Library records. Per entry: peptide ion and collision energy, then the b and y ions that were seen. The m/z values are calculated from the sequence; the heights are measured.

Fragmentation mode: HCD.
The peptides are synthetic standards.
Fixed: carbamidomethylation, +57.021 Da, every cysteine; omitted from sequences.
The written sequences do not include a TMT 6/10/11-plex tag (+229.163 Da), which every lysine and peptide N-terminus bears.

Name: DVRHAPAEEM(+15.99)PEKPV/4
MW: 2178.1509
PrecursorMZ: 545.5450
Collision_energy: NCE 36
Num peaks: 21
215.139 789 y_2
300.687 30 b_3²⁺
326.189 10 b_7³⁺
345.197 180 b_1
369.203 70 b_8³⁺
399.750 100 y_5²⁺
404.735 160 b_5²⁺
412.217 90 b_9³⁺
453.261 40 b_6²⁺
461.229 70 b_10³⁺
488.780 190 b_7²⁺
553.301 549 b_8²⁺
572.397 320 y_3
600.367 20 b_3
617.823 999 b_9²⁺
655.680 420 b_13³⁺
691.340 290 b_10²⁺
701.440 50 y_4
798.492 380 y_5
804.388 50 b_12²⁺
808.463 20 b_5

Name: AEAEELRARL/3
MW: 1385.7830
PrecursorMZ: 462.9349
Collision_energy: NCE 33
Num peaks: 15
132.102 30 y_1
258.174 330 y_4²⁺
288.203 20 y_2
301.207 60 b_1
314.716 999 y_5²⁺
359.240 90 y_3
379.238 220 y_6²⁺
430.250 160 b_2
479.277 80 y_8²⁺
501.287 140 b_3
514.782 30 b_7²⁺
543.799 20 y_9²⁺
550.301 20 b_8²⁺
630.330 140 b_4
759.372 140 b_5

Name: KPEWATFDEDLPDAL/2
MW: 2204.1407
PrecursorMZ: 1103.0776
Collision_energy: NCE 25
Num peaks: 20
415.219 500 y_4
528.303 70 y_5
587.428 140 b_1
659.882 20 b_7²⁺
717.395 190 b_8²⁺
781.916 80 b_9²⁺
813.523 30 b_3
839.430 879 b_10²⁺
895.972 999 b_11²⁺
944.498 50 b_12²⁺
999.603 20 b_4
1002.012 360 b_13²⁺
1037.530 250 b_14²⁺
1070.640 30 b_5
1171.688 20 b_6
1318.756 20 b_7
1433.783 30 b_8
1562.826 10 b_9
1677.852 50 b_10
1790.937 100 b_11

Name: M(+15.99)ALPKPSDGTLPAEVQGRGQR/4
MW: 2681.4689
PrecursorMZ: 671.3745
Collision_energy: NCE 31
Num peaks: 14
175.119 250 y_1
400.728 749 y_7²⁺
508.322 500 b_5²⁺
561.327 250 b_3
657.878 500 b_8²⁺
658.380 250 b_4
684.871 999 y_13²⁺
708.057 624 y_18³⁺
736.913 250 b_10²⁺
769.431 375 y_20³⁺
793.455 375 b_11²⁺
834.427 624 y_16²⁺
836.793 250 b_20³⁺
942.021 250 b_14²⁺

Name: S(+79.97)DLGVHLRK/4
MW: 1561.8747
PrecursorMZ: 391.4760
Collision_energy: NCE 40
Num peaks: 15
178.130 10 y_2³⁺
261.511 140 y_4³⁺
266.692 30 y_2²⁺
294.534 10 y_5³⁺
313.541 10 y_6³⁺
323.234 220 y_3²⁺
376.276 250 y_1
391.764 689 y_4²⁺
397.169 70 b_1
441.298 220 y_5²⁺
469.809 999 y_6²⁺
512.195 330 b_2
526.351 30 y_7²⁺
625.280 20 b_3
682.301 30 b_4

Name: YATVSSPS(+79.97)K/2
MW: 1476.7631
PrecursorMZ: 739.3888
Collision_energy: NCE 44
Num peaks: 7
376.276 999 y_1
393.234 949 b_1
464.271 849 b_2
565.318 959 b_3
664.387 410 b_4
751.419 380 b_5
838.451 140 b_6